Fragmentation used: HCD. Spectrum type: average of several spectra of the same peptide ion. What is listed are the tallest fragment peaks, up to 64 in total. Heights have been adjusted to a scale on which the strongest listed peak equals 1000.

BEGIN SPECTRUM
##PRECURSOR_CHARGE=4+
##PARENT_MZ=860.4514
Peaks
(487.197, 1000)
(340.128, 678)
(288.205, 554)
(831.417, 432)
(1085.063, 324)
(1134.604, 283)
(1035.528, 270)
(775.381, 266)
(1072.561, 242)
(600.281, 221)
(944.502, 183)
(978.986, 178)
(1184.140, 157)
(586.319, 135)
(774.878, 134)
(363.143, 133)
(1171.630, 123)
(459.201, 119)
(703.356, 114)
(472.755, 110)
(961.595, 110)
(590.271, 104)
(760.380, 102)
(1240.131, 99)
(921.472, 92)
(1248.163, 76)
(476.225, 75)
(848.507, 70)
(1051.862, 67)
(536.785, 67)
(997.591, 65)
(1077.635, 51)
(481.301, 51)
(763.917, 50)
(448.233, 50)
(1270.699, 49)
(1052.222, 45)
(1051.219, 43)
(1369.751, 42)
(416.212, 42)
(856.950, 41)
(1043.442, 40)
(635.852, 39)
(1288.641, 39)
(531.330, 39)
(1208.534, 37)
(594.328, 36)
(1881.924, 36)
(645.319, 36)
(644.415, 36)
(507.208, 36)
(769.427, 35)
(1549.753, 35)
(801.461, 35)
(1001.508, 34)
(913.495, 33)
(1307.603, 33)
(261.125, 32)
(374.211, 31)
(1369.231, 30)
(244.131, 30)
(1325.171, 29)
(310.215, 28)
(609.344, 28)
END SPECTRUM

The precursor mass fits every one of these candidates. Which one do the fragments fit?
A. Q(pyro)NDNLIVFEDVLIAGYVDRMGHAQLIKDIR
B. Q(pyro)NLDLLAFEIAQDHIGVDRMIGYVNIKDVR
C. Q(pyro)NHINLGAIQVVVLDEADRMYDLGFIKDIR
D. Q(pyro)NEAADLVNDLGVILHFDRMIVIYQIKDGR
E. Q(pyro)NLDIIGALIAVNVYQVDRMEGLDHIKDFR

Select C (Q(pyro)NHINLGAIQVVVLDEADRMYDLGFIKDIR). Matched b and y ions by option: 6 for A, 0 for B, 30 for C, 0 for D and 2 for E.

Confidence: 0.99
Matched peaks:
244.131 KD internal
288.205 y2
363.143 b3
416.212 b8++
448.233 a4
459.201 b4-NH3
472.755 b9++
476.225 b4
481.301 y8++
531.330 y4
536.785 b10++
586.319 b11++
590.271 b5
635.852 b12++
644.415 y5
703.356 b6
760.380 b7
763.917 y12++
831.417 b8
848.507 y7
856.950 y14++
921.472 y15++
944.502 b9
961.595 y8
978.986 y16++
1035.528 y17++
1072.561 b10
1085.063 y18++
1134.604 y19++
1171.630 b11
1184.140 y20++
1248.163 y21++
1270.699 b12